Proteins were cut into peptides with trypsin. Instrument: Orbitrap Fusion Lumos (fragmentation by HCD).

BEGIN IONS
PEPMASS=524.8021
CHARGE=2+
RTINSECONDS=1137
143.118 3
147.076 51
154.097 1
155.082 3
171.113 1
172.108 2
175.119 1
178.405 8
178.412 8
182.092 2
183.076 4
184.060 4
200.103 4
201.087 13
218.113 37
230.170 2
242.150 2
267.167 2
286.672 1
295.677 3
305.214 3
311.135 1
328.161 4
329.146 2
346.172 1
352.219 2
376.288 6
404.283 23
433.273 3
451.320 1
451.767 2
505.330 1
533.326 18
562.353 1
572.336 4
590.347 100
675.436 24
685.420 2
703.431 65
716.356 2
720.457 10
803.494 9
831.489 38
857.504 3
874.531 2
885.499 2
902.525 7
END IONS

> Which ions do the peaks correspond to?
147.076,y(1)+
218.113,y(2)+
346.172,y(3)+
404.283,b(1)+
533.326,b(2)+
590.347,b(3)+
703.431,b(4)+
831.489,b(5)+
902.525,b(6)+
200.103,y(2)-H2O+
201.087,y(2)-NH3+
328.161,y(3)-H2O+
329.146,y(3)-NH3+
572.336,b(3)-H2O+
685.420,b(4)-H2O+
885.499,b(6)-NH3+
376.288,a(1)+
505.330,a(2)+
562.353,a(3)+
675.436,a(4)+
803.494,a(5)+
874.531,a(6)+
143.118,GL-CO internal
171.113,GL internal
242.150,LQ internal
305.214,tag ion

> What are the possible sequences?
(tmtpro)-VEGLQAQ
Estimated confidence: almost certain

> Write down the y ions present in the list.
y1, y2 and y3.

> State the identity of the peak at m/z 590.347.
Peak m/z 590.347 -> b(3)+: the first 3 residues (VEG), charge 1+.

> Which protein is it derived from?
Intersectin-1 (ITSN1, Q15811), residues 913 to 919.